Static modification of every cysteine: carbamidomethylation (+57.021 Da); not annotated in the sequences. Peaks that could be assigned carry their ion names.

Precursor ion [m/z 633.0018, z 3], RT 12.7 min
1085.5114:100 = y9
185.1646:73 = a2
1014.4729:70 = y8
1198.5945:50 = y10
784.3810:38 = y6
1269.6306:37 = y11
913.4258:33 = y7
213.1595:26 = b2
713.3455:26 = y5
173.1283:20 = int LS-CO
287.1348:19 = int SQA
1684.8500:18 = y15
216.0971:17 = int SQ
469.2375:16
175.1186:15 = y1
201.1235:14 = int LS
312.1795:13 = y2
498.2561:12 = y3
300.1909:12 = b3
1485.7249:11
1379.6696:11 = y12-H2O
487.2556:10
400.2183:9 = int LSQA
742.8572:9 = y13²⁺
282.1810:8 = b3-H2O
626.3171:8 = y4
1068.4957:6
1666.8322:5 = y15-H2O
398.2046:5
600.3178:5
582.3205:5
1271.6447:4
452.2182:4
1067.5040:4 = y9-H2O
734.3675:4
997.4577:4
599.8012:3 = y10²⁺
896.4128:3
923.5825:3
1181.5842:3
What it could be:
1. VLSLSQALATEASQWHR [0.99]
Molecular formula: C83H133N25O26; Monoisotopic mass: 1895.9854 Da; Matched intensity: 89%; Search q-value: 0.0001; Precursor neutral mass: 1895.984 Da; Residues the ladder does not order: V1-L2, S5-Q6

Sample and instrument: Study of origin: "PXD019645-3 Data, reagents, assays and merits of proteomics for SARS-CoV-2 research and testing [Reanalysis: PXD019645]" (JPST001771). Conditions of this sample: material: cells. Peptides were generated by digestion with trypsin. Recorded on Orbitrap Fusion Lumos.